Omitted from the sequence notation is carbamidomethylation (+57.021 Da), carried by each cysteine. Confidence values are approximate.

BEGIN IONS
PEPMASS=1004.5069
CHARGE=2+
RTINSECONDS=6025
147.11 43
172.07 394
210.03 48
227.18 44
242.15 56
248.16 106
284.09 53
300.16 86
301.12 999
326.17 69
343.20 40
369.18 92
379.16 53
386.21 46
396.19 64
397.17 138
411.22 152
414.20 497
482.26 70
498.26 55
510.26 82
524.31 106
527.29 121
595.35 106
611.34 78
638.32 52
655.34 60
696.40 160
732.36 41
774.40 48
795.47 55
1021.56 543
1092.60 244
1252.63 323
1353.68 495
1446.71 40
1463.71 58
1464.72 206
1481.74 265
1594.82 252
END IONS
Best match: NGEILQTCAPEVTALYTK, 99%
Explained intensity: 94%
Peak labels: 147.11 y1, 172.07 b2, 227.18 int. IL, 242.15 int. LQ, 248.16 y2, 284.09 b3-NH3, 300.16 int. GEI, 301.12 b3, 326.17 int. PEV, 343.20 int. LQT, 386.21 a4, 396.19 b4-H2O, 397.17 b4-NH3, 411.22 y3, 414.20 b4, 498.26 int. PEVTA, 510.26 b5-NH3, 524.31 y4, 527.29 b5, 595.35 y5, 611.34 int. PEVTAL, 638.32 b6-NH3, 655.34 b6, 696.40 y6, 732.36 y13-H2O++, 1021.56 y9, 1092.60 y10, 1252.63 y11, 1353.68 y12, 1463.71 y13-H2O, 1464.72 y13-NH3, 1481.74 y13, 1594.82 y14

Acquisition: The digestion used trypsin. Spectrometer: Q Exactive.